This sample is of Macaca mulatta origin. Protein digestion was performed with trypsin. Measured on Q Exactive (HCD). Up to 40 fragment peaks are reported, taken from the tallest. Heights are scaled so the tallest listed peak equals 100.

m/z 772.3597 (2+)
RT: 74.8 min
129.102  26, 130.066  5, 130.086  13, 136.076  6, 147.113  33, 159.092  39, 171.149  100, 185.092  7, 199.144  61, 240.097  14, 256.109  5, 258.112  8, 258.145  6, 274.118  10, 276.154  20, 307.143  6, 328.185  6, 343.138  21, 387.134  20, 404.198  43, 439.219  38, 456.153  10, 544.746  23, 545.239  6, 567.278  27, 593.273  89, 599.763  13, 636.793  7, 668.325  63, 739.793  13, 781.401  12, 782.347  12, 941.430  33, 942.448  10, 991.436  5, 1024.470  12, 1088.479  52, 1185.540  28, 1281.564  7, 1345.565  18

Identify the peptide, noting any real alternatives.
VVEQM(ox)C(cam)ITQYEK
Certainty: 99%
Runners-up: none found

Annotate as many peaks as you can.
129.102: y1-18
130.086: y1-17
136.076: Imm-Y
147.113: y1
171.149: a2
199.144: b2
258.145: y2-18
276.154: y2
328.185: b3
439.219: y3
544.746: y8^2+
567.278: y4
599.763: y9-18^2+
668.325: y5
781.401: y6
941.430: y7
1024.470: y8-64
1088.479: y8
1345.565: y10